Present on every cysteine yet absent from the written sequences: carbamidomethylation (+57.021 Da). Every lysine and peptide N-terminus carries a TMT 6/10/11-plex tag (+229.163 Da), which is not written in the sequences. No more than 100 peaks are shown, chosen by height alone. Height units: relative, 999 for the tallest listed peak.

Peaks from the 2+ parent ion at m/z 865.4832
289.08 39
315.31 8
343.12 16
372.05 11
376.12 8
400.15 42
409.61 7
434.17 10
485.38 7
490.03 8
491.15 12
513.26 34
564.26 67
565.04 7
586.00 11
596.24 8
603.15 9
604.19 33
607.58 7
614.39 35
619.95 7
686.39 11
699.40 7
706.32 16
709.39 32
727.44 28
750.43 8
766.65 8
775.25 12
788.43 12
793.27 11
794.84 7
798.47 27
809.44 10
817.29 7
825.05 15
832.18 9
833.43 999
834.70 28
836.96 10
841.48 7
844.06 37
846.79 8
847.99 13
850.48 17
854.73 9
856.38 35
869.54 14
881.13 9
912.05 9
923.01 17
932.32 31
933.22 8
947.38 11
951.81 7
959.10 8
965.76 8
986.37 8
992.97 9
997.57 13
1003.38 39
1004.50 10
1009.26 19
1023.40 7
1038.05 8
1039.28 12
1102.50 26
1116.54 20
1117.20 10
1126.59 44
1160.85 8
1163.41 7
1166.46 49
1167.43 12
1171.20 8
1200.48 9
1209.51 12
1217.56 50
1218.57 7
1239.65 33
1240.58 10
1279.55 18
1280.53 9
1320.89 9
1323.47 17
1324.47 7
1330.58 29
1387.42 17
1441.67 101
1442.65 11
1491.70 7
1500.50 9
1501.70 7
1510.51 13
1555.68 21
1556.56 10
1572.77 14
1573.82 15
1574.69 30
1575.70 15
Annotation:
- y2 +NR, 289.08
- y5 +LSD, 604.19
- y8 +AQE, 932.32
- y9 +A, 1003.38
- y11 +TI, 1217.56
- y12 +I, 1330.58
- b2 +GL, 400.15
- b3 +I, 513.26
- b4 +T, 614.39
- b5 +I, 727.44
- b6 +A, 798.47
- b9 +AQE, 1126.59
- b10 +L, 1239.65
- b12 +SD, 1441.67
- b13 +N, 1555.68
- b5-H2O, 709.39
- precursor-H2O 2+, 856.38
- y8 isotope, 933.22
- y9 isotope, 1004.50
- y11 isotope, 1218.57
- b10 isotope, 1240.58
- b12 isotope, 1442.65
- b13 isotope, 1556.56
Hits:
- GLITIAAQELSDNR (confident, 99%)
Formula: C71[13C]4H129N20[15N]O25
Calculated mass: 1728.9573 Da
Protein match: Copine-2 (CPNE2, Q96FN4)
Neutral mass: 1728.952 Da
Residues whose order the peaks leave open: G1-L2, A7-E9, S11-D12

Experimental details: The sample was prepared from Homo sapiens. The proteins had been digested by trypsin. Mass spectrometer: Orbitrap Fusion. Fragmentation method: CID. Low-resolution MS/MS; allow 0.5 m/z on fragment masses.